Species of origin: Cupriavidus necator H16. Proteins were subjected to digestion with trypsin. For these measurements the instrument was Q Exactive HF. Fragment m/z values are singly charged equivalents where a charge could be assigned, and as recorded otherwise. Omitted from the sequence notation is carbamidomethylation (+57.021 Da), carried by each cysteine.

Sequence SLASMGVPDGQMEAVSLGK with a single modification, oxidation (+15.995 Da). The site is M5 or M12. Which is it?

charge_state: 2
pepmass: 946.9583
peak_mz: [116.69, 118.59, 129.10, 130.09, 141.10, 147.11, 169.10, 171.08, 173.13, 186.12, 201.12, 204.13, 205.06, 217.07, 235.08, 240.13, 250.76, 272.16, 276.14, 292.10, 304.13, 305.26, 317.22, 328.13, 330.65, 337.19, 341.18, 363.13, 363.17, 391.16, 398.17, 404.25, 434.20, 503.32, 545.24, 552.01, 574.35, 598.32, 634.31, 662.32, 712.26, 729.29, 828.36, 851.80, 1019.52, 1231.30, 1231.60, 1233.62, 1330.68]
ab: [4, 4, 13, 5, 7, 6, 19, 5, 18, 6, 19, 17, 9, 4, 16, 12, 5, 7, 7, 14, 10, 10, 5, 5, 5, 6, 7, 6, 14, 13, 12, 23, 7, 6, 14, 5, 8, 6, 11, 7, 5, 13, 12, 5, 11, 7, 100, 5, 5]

M5 fits b7 at 662.32, y10 at 1019.52 and y12 at 1231.60; the alternative, M12, fails to. Assigned site M5: SLASM[Oxidation]GVPDGQMEAVSLGK.

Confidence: confident
Ion assignments: {"y1 +K": 147.11, "y2 +G": 204.13, "y3 +L": 317.22, "y4 +S": 404.25, "y5 +V": 503.32, "y6 +A": 574.35, "y10": 1019.52, "y12 +PD": 1231.60, "y13 +V": 1330.68, "b2 +SL": 201.12, "b3 +A": 272.16, "b7": 662.32, "y1-H2O": 129.10, "y1-NH3": 130.09, "y2-H2O": 186.12, "b4-H2O": 341.18, "b6-H2O": 545.24, "b7-CH4SO": 598.32, "a2": 173.13, "M[Oxidation]G internal": 205.06, "SM[Oxidation]-H2O internal": 217.07, "SM[Oxidation] internal": 235.08, "SM[Oxidation]G internal": 292.10, "M[Oxidation]GV internal": 304.13, "SM[Oxidation]GV internal": 391.16, "PDGQ internal": 398.17}